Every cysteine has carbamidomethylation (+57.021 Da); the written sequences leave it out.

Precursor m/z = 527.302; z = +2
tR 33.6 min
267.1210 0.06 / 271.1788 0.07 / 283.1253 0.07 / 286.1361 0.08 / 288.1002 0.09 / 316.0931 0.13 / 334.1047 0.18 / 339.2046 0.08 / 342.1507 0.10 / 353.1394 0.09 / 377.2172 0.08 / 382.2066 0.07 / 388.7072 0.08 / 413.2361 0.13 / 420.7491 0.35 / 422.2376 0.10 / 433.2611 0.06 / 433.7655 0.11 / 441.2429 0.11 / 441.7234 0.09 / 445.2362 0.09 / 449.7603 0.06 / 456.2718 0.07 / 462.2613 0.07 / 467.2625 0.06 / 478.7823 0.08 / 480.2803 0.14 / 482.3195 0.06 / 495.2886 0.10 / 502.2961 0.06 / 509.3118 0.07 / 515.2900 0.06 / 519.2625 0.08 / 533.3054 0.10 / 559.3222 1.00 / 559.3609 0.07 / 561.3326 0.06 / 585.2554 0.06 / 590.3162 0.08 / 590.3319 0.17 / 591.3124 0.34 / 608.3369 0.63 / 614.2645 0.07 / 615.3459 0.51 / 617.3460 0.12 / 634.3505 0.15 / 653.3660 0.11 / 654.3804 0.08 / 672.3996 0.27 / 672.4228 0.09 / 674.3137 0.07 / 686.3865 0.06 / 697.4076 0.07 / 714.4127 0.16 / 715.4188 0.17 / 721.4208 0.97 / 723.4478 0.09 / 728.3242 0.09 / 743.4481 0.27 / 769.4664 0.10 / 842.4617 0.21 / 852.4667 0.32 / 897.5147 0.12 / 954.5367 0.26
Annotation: {"int IGD": 286.1361, "b5": 382.2066, "y8^2": 420.7491, "b6": 495.2886, "y4": 502.2961, "y5": 559.3222, "y6-18": 654.3804, "y6": 672.3996, "y7": 743.4481, "y9": 897.5147, "y10": 954.5367}
Best candidate: VGGPAIGDLVR
Confidence: very high, 99%
Mods: none; Matched intensity: 27%; Bond coverage: 7 of 10; Protein's organism: Caulobacter vibrioides; Cleavage: one end was not made by the enzyme; Residues whose order the peaks leave open: D8-R11

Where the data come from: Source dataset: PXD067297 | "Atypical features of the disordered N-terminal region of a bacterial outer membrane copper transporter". The sample was taken from Caulobacter vibrioides NA1000. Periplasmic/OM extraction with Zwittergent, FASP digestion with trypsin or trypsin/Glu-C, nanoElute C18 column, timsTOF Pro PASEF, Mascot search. The peptides come from proteins digested with trypsin. Acquisition instrument: timsTOF Pro.